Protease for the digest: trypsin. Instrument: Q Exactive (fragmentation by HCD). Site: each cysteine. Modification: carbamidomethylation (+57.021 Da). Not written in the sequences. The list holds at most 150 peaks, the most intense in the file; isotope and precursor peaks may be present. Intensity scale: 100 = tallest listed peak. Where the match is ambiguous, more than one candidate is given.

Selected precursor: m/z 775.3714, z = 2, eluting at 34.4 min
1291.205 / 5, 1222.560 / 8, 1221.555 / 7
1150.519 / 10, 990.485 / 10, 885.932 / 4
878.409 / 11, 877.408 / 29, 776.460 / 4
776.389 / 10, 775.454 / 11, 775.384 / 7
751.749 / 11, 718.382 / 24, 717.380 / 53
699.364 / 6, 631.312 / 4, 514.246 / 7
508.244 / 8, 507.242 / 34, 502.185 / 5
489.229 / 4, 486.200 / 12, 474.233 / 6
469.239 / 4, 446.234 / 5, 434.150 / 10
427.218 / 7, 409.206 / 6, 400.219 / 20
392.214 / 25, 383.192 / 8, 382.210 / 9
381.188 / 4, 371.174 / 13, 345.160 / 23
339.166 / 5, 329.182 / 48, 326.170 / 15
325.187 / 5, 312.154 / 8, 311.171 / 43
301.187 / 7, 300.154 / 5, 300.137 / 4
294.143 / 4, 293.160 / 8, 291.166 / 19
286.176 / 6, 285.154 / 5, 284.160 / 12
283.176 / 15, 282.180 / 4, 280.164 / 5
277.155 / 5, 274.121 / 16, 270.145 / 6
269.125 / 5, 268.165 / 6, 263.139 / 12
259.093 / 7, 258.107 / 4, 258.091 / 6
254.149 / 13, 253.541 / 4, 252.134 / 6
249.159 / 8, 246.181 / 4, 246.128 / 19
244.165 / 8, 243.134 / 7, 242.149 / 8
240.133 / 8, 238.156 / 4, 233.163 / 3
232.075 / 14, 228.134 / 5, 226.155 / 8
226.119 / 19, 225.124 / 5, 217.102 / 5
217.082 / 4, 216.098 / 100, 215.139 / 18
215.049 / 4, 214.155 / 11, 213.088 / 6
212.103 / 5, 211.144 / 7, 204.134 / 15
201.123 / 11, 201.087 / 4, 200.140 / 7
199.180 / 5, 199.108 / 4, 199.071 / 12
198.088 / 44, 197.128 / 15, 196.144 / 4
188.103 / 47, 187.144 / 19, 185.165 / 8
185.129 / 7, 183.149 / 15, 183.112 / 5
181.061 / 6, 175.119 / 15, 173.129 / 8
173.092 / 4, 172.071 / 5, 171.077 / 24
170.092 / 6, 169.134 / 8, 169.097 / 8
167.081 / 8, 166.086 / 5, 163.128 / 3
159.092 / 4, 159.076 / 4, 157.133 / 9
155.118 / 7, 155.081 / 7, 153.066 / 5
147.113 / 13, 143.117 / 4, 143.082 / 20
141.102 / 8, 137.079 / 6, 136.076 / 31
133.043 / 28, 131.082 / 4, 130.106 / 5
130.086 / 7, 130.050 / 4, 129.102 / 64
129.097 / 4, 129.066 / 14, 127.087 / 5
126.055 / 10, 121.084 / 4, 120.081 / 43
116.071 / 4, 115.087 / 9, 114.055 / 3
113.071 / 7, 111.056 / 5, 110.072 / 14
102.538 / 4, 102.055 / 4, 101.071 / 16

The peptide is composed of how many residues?
It contains 14 residues.

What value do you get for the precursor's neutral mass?
Multiplying (m/z − 1.00728) by 2 gives a neutral mass of 1548.728 Da.

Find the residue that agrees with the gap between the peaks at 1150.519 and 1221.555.
The peaks are 71.036 apart, matching alanine (A) with residue mass 71.037.

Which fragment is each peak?
147.113 y1 +K, 204.134 y2 +G, 291.166 y3 +S, 392.214 y4 +T, 507.242 y5 +D, 717.380 y7 +PI, 877.408 y8 +C, 990.485 y9 +I, 1150.519 y10 +C, 1221.555 y11 +A, 216.098 b2 +NT, 329.182 b3 +L, 400.219 b4 +A, 129.102 y1-H2O, 130.086 y1-NH3, 489.229 y5-H2O, 699.364 y7-H2O, 198.088 b2-H2O, 199.071 b2-NH3, 311.171 b3-H2O, 312.154 b3-NH3, 382.210 b4-H2O, 383.192 b4-NH3, 188.103 a2, 301.187 a3, 268.165 internal TLA-H2O, 286.176 internal TLA, 326.170 internal PID, 345.160 internal LAC, 371.174 internal ICP, 427.218 internal PIDT, 434.150 internal CIC, 486.200 internal CPID, 133.043 C(cam) immonium, 130.106 y1-H2O isotope, 217.102 b2 isotope, 508.244 y5 isotope, 718.382 y7 isotope, 878.409 y8 isotope, 1222.560 y11 isotope

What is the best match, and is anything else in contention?
1. NTLACICPIDTSGK (very high, 99%)

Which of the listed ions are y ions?
y1, y2, y3, y4, y5, y7, y8, y9, y10 and y11.

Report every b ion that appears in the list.
b2, b3 and b4.

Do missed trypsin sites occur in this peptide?
The peptide contains none.

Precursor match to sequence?
The calculated m/z is 775.3711, so the error is +0.4 ppm.